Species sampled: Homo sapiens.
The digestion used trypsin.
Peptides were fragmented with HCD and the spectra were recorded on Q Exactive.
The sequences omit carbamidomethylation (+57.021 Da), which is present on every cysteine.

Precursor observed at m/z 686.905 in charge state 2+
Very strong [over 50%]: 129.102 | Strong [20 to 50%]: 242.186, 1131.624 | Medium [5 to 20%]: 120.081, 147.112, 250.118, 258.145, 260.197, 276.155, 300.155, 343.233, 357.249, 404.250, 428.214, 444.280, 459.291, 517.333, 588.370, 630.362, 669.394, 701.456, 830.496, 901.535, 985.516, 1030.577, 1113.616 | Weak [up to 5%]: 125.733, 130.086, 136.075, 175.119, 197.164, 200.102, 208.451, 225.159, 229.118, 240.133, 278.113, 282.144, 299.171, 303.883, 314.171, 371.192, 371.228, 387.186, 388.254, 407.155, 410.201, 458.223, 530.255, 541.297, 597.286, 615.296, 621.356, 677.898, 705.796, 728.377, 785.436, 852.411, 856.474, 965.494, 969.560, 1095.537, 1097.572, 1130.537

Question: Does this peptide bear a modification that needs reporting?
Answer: No.

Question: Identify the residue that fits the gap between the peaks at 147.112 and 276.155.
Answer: For a gap of 129.043, the match is glutamate (E), with residue mass 129.043.

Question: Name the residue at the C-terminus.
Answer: That is lysine (K).

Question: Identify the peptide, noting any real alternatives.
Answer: LKTEAEIALKEK
Confidence in the match: very high

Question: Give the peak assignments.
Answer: 129.10 y1-18 | 130.09 y1-17 | 147.11 y1 | 225.16 b2-17 | 242.19 b2 | 258.15 y2-18 | 276.16 y2 | 314.17 internal-AEI | 343.23 b3 | 371.23 internal-LKE | 404.25 y3 | 517.33 y4 | 588.37 y5 | 621.36 y11-18^2 | 630.36 y11^2 | 677.90 precursor-18^2 | 701.46 y6 | 785.44 b7 | 830.50 y7 | 856.47 b8 | 901.54 y8 | 969.56 b9 | 1030.58 y9 | 1113.62 y10-18 | 1131.62 y10

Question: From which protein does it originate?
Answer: Plectin (PLEC, Q15149), residues 1985 to 1996.